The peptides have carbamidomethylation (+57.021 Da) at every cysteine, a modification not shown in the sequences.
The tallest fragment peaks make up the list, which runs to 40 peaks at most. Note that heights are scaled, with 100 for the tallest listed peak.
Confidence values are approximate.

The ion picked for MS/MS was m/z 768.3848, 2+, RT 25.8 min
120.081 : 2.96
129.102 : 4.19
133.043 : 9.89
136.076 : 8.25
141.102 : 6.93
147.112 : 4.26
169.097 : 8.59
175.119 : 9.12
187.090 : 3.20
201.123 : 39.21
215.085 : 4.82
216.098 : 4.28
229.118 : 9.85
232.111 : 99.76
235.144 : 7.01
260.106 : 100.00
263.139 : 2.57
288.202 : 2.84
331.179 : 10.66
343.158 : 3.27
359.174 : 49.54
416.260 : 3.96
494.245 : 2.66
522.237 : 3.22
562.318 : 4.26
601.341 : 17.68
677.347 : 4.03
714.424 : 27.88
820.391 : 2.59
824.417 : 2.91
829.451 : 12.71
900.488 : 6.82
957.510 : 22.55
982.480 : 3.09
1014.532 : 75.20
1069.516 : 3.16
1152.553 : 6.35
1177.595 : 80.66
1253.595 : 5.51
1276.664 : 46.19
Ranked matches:
  CVVYGGADIGQQIR (confidence 99%)
PTMs: only the fixed ones; Mass error: -0.8 ppm; Intensity explained: 90%; Bond coverage: 11 of 13; Neutral mass: 1534.755 Da
Explained peaks:
ion	m/z
a1	133.043
imm. Y	136.076
y1	175.119
DI-CO internal	201.123
DI internal	229.118
a2	232.111
VY-CO internal	235.144
b2	260.106
VY internal	263.139
y2	288.202
a3	331.179
b3	359.174
y3	416.260
a4	494.245
b4	522.237
y5	601.341
y6	714.424
y7	829.451
y8	900.488
y9	957.510
y10	1014.532
y11	1177.595
y12	1276.664

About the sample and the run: The sample material stems from Homo sapiens. Sample details: run type: fraction series; strain: Hep3B; material: cells; health: hepatocellular carcinoma; method: Q Exactive, data-dependent LC-MS/MS; fraction: fraction 3. Fragmented by HCD.